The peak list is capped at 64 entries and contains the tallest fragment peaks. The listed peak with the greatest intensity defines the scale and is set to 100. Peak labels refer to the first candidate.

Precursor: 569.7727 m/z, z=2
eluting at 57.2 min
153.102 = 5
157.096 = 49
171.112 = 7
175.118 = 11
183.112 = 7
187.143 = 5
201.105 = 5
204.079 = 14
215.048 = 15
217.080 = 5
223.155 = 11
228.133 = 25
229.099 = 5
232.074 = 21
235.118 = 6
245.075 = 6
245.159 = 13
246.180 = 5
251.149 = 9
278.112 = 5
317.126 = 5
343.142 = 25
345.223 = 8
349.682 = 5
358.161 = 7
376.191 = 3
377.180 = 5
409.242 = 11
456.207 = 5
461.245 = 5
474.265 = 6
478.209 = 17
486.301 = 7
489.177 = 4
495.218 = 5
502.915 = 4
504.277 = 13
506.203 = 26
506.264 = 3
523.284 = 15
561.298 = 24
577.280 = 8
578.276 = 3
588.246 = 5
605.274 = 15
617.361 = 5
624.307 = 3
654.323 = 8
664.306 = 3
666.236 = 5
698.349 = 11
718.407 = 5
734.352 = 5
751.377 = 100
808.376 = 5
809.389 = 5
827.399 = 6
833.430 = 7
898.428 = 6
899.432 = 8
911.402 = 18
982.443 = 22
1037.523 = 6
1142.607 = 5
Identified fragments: {"751.377": "y6", "157.096": "b2", "506.203": "internal PMNY", "343.142": "internal PMN", "228.133": "b3", "982.443": "y8", "911.402": "y7", "523.284": "y4", "605.274": "internal PMNYV", "409.242": "y3", "654.323": "y5", "734.352": "y6-NH3", "246.180": "y2", "377.180": "internal NYV", "456.207": "y7++", "376.191": "y6++"}
Shortlist:
  GVAC[Carbamidomethyl]PMNYVK | confident
Modifications: carbamidomethylation on C4; Calculated mass: 1137.5311 Da; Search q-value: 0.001; Residues the ladder does not order: G1-V2, V9-K10

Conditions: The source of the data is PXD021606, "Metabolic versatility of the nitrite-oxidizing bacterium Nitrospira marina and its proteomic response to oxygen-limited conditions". Sample from Nitrospira marina Nb-295. Filtered fixed cells lysed in SDS buffer; tube-gel trypsin digestion with reduction/alkylation; nanoLC C18 160 min gradient on Q Exactive Orbitrap, data-dependent top 15 MS/MS, m/z 380-1580. Sample conditions: strain: Nb-295; material: cells. Digested with trypsin. Instrument used: Q Exactive.